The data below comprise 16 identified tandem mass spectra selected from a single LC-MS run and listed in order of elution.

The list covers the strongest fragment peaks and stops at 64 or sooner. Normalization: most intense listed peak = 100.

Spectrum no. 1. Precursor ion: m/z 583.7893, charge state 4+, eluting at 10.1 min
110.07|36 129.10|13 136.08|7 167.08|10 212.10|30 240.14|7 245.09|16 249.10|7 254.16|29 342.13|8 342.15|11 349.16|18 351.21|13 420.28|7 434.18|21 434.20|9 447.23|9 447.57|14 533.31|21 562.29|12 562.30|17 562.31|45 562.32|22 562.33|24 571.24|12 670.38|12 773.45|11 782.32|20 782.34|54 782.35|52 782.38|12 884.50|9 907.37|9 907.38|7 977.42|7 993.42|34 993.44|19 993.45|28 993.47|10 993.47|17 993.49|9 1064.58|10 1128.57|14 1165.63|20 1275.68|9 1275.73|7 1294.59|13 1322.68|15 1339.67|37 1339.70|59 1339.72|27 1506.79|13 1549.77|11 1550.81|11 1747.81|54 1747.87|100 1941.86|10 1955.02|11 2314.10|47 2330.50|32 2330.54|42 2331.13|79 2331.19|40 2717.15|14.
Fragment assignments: 110.07: H immonium, 254.16: b2, 342.15: int. PM(ox)P, 349.16: int. PNH, 351.21: b3, 434.18: y5, 447.23: b12 3+, 447.57: b12 3+ isotope, 562.31: b5, 571.24: y6, 782.34: y8, 884.50: b8, 993.44: y10, 1128.57: b10, 1275.68: b12-CH4SO, 1322.68: b12-NH3, 1339.70: b12, 1550.81: b14
Leading candidate: PRPPNPPKPM(ox)PNPNPNHPSSSG, probability 90%
Neutral mass: 2331.128 Da

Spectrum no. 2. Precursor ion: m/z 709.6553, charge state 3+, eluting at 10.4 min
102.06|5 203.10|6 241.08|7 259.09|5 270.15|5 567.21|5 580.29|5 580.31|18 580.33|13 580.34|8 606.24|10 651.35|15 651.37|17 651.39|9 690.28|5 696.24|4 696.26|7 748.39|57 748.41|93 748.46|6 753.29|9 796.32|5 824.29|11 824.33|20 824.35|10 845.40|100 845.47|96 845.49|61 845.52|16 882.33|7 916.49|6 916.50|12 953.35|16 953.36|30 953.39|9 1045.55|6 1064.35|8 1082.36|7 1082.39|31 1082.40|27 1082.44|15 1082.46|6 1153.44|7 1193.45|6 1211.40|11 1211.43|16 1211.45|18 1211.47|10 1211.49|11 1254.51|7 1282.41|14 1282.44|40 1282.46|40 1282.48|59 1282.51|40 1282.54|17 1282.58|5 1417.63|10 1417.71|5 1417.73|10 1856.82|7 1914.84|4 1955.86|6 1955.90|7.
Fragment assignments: 102.06: E immonium, 270.15: y3, 580.33: y6, 606.24: b12 2+, 651.35: y7, 690.28: b14 2+, 696.26: b7, 748.41: y8, 753.29: b8, 796.32: a9, 824.33: b9, 845.47: y9, 916.50: y10, 953.36: b10, 1045.55: y11, 1082.40: b11, 1193.45: b12-H2O, 1211.45: b12, 1254.51: a13, 1282.48: b13
Leading candidate: AEGEHGDGAEEEAPPAGPRPGP, probability 99%
Neutral mass: 2125.944 Da

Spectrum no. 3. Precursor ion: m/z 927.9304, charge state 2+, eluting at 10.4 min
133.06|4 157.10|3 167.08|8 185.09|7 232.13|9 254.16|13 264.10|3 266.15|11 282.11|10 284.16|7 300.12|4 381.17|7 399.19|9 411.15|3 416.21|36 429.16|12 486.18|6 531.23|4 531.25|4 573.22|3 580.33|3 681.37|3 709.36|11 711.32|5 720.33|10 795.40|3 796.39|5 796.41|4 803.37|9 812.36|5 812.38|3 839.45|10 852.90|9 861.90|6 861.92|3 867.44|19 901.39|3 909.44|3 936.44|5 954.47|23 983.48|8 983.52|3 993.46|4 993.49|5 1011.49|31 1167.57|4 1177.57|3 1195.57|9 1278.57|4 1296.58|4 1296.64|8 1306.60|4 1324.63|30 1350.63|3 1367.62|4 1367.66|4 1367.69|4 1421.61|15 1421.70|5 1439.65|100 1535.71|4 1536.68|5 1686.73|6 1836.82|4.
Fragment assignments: 133.06: y1, 157.10: int. PS-CO, 167.08: int. PS-H2O, 185.09: int. PS, 232.13: y2, 254.16: b2, 266.15: int. PSV-H2O, 282.11: int. DPS-H2O, 284.16: int. PSV, 300.12: int. DPS, 399.19: y4-NH3, 416.21: y4, 429.16: int. PSED, 531.25: y5, 580.33: b6, 681.37: a7, 709.36: b7, 711.32: b15-H2O 2+, 720.33: b15 2+, 796.39: b8, 803.37: b17-H2O 2+, 812.36: b17 2+, 839.45: a9, 852.90: b18-H2O 2+, 861.90: b18 2+, 867.44: b9, 901.39: y9, 936.44: b10-H2O, 954.47: b10, 983.48: a11, 993.49: b11-H2O, 1011.49: b11, 1167.57: a13, 1177.57: b13-H2O, 1195.57: b13, 1306.60: b14-H2O, 1324.63: b14, 1421.61: b15-H2O, 1439.65: b15, 1536.68: b16
Leading candidate: RPGPTAESASGPSEDPSVN, probability 99%
Neutral mass: 1853.846 Da

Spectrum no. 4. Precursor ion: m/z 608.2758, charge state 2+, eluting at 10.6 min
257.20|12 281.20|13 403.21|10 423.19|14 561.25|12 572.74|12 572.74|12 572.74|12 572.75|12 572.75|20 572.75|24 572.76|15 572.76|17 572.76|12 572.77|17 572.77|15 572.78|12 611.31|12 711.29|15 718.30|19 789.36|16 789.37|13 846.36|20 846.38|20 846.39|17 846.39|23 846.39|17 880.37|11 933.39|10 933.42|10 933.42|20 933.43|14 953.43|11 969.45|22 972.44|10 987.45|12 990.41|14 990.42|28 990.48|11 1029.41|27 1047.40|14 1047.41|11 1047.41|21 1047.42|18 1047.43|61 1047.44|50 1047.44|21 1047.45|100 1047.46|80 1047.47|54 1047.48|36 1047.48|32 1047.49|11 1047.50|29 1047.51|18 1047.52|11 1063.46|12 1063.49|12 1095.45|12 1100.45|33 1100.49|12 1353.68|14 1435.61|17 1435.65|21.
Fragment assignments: 403.21: y3, 572.76: y12 2+, 789.36: y7, 846.38: y8, 933.42: y9, 969.45: b11, 972.44: y10-H2O, 990.42: y10, 1047.45: y11, 1100.49: b12
Leading candidate: APGGSGAGEERMP, probability 99%
Neutral mass: 1214.537 Da

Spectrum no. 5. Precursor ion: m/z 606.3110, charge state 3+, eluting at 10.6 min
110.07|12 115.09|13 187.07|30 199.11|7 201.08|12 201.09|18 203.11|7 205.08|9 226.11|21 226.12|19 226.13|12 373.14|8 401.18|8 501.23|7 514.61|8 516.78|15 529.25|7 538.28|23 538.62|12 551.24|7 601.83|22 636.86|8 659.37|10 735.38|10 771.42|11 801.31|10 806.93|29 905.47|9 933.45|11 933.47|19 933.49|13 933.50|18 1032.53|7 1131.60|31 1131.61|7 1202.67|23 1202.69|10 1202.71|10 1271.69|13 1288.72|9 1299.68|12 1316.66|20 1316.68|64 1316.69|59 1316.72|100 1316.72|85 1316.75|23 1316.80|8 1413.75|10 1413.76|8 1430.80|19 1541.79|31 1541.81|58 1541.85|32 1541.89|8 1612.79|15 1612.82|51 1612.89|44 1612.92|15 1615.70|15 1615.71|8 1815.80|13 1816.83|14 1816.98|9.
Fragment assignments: 110.07: H immonium, 187.07: y2-H2O, 199.11: b2, 205.08: y2, 501.23: y5, 516.78: b10 2+, 529.25: b5, 538.28: y11-NH3 2+, 601.83: b12 2+, 771.42: b15 2+, 806.93: b16 2+, 905.47: a9, 933.47: b9, 1032.53: b10, 1131.61: b11, 1202.67: b12, 1299.68: b13-NH3, 1316.69: b13, 1413.75: b14, 1541.81: b15, 1612.82: b16
Leading candidate: TPSDKPVAHVVANPQAEG, probability 99%
Neutral mass: 1815.911 Da

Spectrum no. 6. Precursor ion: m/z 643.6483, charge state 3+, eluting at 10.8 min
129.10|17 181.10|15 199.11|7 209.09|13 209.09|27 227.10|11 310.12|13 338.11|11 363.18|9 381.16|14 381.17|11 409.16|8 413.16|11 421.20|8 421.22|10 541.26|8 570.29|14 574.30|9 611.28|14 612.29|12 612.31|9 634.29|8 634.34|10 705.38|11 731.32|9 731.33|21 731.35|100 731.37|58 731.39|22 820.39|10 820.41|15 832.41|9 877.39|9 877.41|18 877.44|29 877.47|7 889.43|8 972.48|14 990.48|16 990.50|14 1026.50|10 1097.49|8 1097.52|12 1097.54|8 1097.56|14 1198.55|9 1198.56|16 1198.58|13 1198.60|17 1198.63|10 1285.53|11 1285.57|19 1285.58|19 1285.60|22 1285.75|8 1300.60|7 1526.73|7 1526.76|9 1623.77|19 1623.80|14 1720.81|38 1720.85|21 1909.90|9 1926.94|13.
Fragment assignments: 181.10: a2, 209.09: b2, 421.20: int. PPPE, 541.26: int. PEGEK, 570.29: int. PKGDAT, 611.28: b6-H2O, 612.29: b6-NH3, 612.31: int. PEGEKA, 634.29: y6, 731.35: y7, 832.41: y8, 1026.50: b10, 1097.52: b11, 1198.58: b12, 1300.60: y13, 1526.73: y15, 1623.80: y16, 1720.81: b17-H2O, 1720.85: y17
Leading candidate: (pyro)-QPPPPEPKGDATPEGEKAT, probability 90%
Neutral mass: 1927.923 Da

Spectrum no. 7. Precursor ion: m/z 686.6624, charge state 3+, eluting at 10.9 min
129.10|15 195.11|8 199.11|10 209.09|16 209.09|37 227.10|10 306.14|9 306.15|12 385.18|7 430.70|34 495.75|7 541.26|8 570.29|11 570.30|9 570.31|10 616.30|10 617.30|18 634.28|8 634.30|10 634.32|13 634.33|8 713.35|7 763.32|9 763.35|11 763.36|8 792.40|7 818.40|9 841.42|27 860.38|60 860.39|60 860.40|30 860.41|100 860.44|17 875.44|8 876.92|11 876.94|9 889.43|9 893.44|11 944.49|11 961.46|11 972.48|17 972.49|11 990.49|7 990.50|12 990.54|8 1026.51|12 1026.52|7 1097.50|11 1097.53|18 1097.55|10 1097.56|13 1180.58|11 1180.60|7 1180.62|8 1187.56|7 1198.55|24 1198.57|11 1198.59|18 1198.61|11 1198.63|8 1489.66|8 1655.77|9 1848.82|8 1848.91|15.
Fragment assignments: 209.09: b2, 306.15: b3, 385.18: b4-H2O, 430.70: y8 2+, 541.26: int. PEGEK, 570.29: int. PKGDAT, 616.30: y6-H2O, 617.30: y18 3+, 634.30: y6, 763.35: y7, 860.40: y8, 876.92: y17 2+, 893.44: b9-H2O, 961.46: y9, 1026.51: b10, 1097.53: b11, 1180.58: b12-H2O, 1198.57: b12, 1655.77: y16
Leading candidate: (pyro)-QPPPPEPKGDATPEGEKATE, probability 90%
Neutral mass: 2056.965 Da

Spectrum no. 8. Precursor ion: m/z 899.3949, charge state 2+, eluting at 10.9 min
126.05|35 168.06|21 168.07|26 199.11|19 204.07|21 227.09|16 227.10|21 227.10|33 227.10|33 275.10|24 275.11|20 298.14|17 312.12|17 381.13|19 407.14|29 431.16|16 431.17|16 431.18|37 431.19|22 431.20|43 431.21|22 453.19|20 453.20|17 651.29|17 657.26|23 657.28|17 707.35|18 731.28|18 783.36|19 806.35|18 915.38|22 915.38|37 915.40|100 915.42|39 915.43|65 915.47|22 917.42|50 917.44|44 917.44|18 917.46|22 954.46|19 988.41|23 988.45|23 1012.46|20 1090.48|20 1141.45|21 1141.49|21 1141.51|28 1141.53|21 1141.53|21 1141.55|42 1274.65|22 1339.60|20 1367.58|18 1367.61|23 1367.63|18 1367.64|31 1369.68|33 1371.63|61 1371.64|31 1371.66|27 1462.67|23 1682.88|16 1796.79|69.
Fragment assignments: 431.18: y4, 657.26: y6, 915.42: b9, 1012.46: b10, 1141.51: b11, 1339.60: a13, 1367.61: b13
Leading candidate: DRVAGESAEPEPEPEAD, probability 90%
Neutral mass: 1796.775 Da

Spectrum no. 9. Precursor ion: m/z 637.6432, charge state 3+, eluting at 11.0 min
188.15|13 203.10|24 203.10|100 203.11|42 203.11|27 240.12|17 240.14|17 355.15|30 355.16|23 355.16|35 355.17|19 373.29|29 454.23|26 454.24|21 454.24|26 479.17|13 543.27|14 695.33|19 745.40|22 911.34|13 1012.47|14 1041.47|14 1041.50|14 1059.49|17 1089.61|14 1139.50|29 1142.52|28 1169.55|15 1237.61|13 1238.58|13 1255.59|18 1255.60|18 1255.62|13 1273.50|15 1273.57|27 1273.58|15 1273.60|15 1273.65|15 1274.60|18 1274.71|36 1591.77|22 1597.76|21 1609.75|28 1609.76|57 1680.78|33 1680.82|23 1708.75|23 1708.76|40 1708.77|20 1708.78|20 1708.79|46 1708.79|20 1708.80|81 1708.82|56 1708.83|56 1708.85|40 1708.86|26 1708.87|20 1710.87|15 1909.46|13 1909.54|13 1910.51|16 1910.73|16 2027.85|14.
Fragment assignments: 203.10: y2, 454.23: b5, 695.33: b8, 1255.59: y12-H2O, 1273.60: y12, 1274.60: y12 isotope, 1609.75: b16, 1680.82: a17, 1708.82: b17
Leading candidate: VPAADPSGSQQQAEKDVPS, probability 90%
Neutral mass: 1909.908 Da

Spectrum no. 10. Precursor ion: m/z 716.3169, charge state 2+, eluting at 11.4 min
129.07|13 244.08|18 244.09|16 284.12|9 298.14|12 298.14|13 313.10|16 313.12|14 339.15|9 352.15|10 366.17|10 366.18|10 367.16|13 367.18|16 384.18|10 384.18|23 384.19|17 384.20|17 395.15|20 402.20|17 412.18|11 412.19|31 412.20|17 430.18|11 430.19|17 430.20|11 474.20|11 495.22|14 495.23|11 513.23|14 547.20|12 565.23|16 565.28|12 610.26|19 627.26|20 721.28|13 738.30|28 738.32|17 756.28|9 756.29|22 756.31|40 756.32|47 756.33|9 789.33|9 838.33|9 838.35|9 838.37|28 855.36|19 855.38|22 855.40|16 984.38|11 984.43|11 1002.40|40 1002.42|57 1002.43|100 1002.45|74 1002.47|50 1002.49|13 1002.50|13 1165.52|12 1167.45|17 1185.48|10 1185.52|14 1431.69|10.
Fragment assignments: 129.07: b2, 244.09: b3, 313.12: b4-H2O, 402.20: a5, 412.18: b5-H2O, 430.19: b5, 984.43: y9-H2O, 1002.43: y9, 1185.52: b12
Leading candidate: GADSVPANTENEVE, probability 90%
Neutral mass: 1430.619 Da

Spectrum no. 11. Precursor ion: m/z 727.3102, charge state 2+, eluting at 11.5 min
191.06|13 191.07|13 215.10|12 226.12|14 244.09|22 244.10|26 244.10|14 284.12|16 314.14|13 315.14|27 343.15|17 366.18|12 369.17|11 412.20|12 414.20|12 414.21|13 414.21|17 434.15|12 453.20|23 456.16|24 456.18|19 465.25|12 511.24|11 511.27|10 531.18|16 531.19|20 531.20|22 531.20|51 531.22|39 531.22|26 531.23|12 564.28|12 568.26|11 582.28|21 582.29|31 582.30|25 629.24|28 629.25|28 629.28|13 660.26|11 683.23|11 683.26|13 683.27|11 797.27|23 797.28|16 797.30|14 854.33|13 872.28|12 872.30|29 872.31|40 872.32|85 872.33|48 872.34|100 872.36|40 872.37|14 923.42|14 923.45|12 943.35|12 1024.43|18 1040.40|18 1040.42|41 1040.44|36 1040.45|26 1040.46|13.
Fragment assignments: 191.07: y2, 244.09: int. EGG, 284.12: int. DAP, 343.15: b4, 414.20: b5, 434.15: y5, 456.18: int. PEGGD, 511.24: b6, 531.20: y6, 564.28: b7-H2O, 582.29: b7, 660.26: y7, 854.33: y9-H2O, 872.33: y9, 923.42: b10, 943.35: y10, 1040.42: y11
Leading candidate: GAVDAPAPDEPEGGDG, probability 99%
Neutral mass: 1452.606 Da

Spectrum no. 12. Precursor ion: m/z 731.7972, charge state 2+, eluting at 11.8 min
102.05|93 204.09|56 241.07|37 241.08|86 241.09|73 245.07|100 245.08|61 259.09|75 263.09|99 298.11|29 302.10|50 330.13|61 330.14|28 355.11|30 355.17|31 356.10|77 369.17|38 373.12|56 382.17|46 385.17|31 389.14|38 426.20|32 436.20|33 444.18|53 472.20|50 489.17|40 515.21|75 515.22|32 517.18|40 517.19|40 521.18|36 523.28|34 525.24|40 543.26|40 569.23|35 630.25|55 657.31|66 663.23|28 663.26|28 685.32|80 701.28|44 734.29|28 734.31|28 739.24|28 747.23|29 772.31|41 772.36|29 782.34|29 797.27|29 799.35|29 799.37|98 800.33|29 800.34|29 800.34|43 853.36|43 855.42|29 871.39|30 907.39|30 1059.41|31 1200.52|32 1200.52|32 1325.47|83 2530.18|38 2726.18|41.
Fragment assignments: 245.08: y2-H2O, 263.09: y2, 472.20: b5, 521.18: y4, 525.24: b6-H2O, 543.26: b6, 663.26: y6, 734.29: y7, 772.36: a9, 782.34: b9-H2O, 800.34: b9, 853.36: b10-H2O, 871.39: b10, 1200.52: b13
Leading candidate: VDADAADAAAAEEED, probability 98%
Neutral mass: 1461.580 Da

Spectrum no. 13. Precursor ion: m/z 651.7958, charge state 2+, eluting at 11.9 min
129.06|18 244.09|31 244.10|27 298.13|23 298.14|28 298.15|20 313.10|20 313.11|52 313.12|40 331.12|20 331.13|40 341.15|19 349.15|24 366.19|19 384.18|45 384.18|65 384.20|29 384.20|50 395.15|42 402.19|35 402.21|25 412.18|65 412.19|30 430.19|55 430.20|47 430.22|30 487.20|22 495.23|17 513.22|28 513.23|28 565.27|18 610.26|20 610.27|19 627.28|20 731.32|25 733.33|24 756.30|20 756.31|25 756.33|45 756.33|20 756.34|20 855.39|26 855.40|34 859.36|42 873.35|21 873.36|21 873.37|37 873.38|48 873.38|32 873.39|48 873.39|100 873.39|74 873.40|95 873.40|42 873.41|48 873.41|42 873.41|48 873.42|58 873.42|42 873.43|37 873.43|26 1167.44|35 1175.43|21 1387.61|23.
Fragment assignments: 129.06: b2, 244.09: b3, 313.12: b4-H2O, 331.12: b4, 412.18: b5-H2O, 430.19: b5, 855.39: y8-H2O, 873.39: y8
Leading candidate: GADSVPANTENEV, probability 90%
Neutral mass: 1301.577 Da

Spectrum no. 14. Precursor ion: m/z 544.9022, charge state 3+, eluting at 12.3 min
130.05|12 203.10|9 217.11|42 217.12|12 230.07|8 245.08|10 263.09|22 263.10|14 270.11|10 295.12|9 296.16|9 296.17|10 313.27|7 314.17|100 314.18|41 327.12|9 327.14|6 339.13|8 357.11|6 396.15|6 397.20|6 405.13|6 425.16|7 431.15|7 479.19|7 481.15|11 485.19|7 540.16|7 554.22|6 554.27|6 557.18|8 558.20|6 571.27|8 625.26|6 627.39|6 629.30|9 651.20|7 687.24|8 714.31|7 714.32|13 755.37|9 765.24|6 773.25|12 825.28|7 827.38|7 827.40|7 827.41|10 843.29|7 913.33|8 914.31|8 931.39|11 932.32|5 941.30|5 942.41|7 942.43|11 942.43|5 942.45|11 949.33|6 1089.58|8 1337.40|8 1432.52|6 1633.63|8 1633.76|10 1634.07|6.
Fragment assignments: 217.11: y2, 296.16: y3-H2O, 314.17: y3, 554.22: y5-NH3, 557.18: b5-H2O, 571.27: y5, 755.37: y7, 773.25: b7-H2O, 932.32: b9-NH3, 949.33: b9
Leading candidate: EEDNSESSAIEQPPT, probability 90%
Neutral mass: 1631.685 Da

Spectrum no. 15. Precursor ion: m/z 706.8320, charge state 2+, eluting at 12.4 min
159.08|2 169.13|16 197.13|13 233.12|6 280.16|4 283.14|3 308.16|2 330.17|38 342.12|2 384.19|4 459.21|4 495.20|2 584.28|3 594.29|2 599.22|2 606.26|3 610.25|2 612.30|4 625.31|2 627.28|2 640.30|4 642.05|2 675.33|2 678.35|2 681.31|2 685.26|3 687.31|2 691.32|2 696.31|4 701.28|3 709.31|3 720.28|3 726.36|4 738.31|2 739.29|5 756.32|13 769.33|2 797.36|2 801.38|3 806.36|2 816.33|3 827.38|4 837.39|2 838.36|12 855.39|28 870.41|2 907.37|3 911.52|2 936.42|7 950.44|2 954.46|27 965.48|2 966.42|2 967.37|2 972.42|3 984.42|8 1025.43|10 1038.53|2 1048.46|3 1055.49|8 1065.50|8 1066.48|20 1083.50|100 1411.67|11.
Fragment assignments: 169.13: a2, 197.13: b2, 233.12: y2, 283.14: int. PAN, 330.17: y3, 384.19: int. PANT, 459.21: y4, 594.29: b6-H2O, 612.30: b6, 627.28: int. PANTEN, 687.31: y6, 709.31: b7-NH3, 726.36: b7, 801.38: y7, 837.39: b8-H2O, 838.36: b8-NH3, 855.39: b8, 936.42: b9-H2O, 954.46: b9, 1055.49: a10, 1065.50: b10-H2O, 1066.48: b10-NH3, 1083.50: b10
Leading candidate: VPANTENEVEPVD, probability 99%
Neutral mass: 1411.649 Da

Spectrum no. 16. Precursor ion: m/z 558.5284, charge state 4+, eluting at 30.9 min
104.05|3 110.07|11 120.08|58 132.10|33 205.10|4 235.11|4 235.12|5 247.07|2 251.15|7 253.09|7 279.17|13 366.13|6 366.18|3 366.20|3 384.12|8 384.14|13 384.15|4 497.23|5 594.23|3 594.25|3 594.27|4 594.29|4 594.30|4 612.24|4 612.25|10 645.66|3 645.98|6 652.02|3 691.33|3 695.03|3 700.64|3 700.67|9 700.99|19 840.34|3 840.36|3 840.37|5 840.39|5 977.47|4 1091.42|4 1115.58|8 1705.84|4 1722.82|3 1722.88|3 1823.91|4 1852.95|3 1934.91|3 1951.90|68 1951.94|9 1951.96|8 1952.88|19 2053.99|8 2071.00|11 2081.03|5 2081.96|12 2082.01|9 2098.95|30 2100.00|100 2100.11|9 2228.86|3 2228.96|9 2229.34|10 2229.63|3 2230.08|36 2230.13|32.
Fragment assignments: 104.05: M immonium, 110.07: H immonium, 120.08: F immonium, 132.10: y1, 247.07: b2, 251.15: int. HL, 253.09: int. DH, 279.17: y2, 366.13: b3-H2O, 366.18: int. DHL, 384.14: b3, 497.23: b4, 594.23: b5-H2O, 612.25: b5, 700.67: b17 3+, 700.99: b17 3+ isotope, 840.36: b7, 1091.42: b9, 1705.84: b14-NH3, 1722.82: b14, 1823.91: b15, 1934.91: b16-H2O, 1952.88: b16, 2081.96: b17-H2O, 2082.01: y17-H2O, 2100.00: b17
Leading candidate: MDHLDIDHNKKIDFTEFL, probability 99%
Neutral mass: 2230.084 Da

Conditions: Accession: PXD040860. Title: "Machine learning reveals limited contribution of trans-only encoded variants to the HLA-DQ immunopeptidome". The sample derives from Homo sapiens. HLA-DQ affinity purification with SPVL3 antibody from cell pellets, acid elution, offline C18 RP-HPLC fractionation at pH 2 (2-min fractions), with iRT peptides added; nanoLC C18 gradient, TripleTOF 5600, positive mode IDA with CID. Sample conditions: run type: fraction series; strain: IHW09031; material: HLA-homozygous B lymphoblastoid cells; medium: RPMI with 15% fetal bovine serum and sodium pyruvate; extract: HLA-DQ-bound peptides (SPVL3 antibody affinity eluate); fraction: RP-HPLC fraction 16. Protease digestion: not performed. MS instrument: TripleTOF 5600.